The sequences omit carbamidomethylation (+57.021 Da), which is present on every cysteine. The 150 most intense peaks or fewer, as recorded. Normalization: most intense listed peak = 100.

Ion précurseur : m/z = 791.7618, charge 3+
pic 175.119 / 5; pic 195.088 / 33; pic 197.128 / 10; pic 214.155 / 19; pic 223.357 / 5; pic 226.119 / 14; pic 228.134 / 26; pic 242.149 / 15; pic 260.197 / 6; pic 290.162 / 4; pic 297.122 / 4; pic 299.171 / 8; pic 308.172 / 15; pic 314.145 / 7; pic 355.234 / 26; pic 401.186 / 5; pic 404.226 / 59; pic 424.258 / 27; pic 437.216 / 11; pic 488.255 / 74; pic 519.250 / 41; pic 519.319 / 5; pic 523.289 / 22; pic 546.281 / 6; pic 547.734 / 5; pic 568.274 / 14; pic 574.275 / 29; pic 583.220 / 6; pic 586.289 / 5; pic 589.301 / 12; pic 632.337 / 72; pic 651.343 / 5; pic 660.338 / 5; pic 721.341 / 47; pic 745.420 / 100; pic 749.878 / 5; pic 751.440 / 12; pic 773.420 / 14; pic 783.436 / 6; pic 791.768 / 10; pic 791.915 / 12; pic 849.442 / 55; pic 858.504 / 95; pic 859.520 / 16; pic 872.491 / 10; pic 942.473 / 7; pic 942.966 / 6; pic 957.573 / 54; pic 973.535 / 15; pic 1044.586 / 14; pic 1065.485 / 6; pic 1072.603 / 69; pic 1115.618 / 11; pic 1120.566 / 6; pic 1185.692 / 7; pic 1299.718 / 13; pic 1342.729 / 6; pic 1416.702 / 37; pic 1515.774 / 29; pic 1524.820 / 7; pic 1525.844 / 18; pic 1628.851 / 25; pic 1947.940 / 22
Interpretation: HGLEHFKPQNLDVIIIDTAGR (99%)
Formula: C106H169N31O31
Theoretical neutral mass: 2372.2601 Da
Precursor mass error: +1.5 ppm
Bond coverage: 16 of 20
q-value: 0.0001
Protein's organism: Nitrososphaera viennensis
Neutral mass: 2372.264 Da
Stretches of unproven order: H1-G2, P8-Q9, T18-G20
Fragment assignments:
  175.119 y1
  195.088 b2
  226.119 internal-PQ
  228.134 internal-NL
  290.162 b3-18
  308.172 b3
  404.226 y4
  437.216 b4
  519.250 y5
  546.281 a5
  568.274 internal-PQNLD
  574.275 b5
  586.289 b10-17^2
  632.337 y6
  651.343 b11^2
  721.341 b6
  745.420 y7
  749.878 b13-17^2
  849.442 b7
  858.504 y8
  957.573 y9
  1072.603 y10
  1185.692 y11
  1299.718 y12
  1416.702 b12
  1515.774 b13
  1524.820 y14
  1628.851 b14

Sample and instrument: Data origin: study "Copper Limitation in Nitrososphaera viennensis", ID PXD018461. Taxonomy: Nitrososphaera viennensis EN76. Peptides were produced with trypsin as the protease. Note that the instrument was Q Exactive Plus. These are deconvoluted peaks, so an ion of higher charge, the precursor included, can appear at its 1+ m/z.